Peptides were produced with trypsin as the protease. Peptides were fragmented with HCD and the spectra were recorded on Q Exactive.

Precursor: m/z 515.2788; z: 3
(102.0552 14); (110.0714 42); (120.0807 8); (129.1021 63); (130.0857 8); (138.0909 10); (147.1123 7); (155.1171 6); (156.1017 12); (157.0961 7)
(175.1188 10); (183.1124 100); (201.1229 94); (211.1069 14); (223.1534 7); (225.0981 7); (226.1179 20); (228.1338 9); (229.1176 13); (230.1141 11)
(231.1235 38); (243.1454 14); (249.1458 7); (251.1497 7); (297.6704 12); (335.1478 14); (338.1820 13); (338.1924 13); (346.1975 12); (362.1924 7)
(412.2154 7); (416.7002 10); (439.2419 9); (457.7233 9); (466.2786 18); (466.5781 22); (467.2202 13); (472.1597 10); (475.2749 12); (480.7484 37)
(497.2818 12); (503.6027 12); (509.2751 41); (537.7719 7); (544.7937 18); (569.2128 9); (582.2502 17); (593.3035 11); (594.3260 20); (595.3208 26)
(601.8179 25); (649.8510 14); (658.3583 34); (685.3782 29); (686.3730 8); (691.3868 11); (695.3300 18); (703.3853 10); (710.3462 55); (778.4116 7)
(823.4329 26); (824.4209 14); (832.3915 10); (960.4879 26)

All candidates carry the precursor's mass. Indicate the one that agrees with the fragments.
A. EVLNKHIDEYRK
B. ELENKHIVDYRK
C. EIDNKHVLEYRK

Choice A (EVLNKHIDEYRK). Matches among the b and y ions: 12 for A, 2 for B and 3 for C.

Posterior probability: 0.99
What each peak is:
y1	147.1123
y3	466.2786
y4	595.3208
y5	710.3462
y6	823.4329
y6++	412.2154
y7	960.4879
y7++	480.7484
y8++	544.7937
y9++	601.8179
y10++	658.3583
y10+++	439.2419
b2	229.1176
y1-H2O	129.1021
y1-NH3	130.0857
y9-NH3++	593.3035
y10-NH3++	649.8510
b2-H2O	211.1069
b6-H2O	703.3853
a1	102.0552
a2	201.1229
precursor-H2O+++	509.2751
int. HI-CO	223.1534
int. LN	228.1338
int. NK	243.1454
int. HI	251.1497
immonium H	110.0714